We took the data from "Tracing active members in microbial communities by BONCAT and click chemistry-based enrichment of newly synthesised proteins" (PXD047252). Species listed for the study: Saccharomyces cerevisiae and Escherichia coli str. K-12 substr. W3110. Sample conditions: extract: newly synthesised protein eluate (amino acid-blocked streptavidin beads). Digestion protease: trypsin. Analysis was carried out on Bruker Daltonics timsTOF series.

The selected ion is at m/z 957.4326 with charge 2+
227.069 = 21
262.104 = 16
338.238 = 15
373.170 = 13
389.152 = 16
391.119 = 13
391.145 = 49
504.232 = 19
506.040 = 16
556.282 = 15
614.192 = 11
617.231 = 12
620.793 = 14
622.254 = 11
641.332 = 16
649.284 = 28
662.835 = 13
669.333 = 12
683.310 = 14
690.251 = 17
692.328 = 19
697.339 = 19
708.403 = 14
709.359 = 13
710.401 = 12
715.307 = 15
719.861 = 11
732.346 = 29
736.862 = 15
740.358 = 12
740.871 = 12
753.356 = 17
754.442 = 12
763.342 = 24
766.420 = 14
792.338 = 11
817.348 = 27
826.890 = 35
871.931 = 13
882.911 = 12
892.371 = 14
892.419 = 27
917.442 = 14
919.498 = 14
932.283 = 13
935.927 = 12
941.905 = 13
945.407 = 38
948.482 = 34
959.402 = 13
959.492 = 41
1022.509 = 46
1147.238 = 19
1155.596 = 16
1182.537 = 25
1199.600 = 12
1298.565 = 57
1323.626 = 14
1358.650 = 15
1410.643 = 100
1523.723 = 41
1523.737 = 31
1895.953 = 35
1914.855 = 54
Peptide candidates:
1) NTLLHEQWC[Carbamidomethyl]DLLEEN: uncertain
Precursor neutral mass: 1912.851 Da
Labelled peaks:
y2 262.104
C[Carbamidomethyl]DL internal 389.152
y3 391.145
y4 504.232
b10^2 649.284
y6-NH3 715.307
y6 732.346
b12-H2O^2 753.356
b13^2 826.890
b14-NH3^2 882.911
y7 892.371
b8 1022.509
b9 1182.537
b11 1410.643
b12 1523.737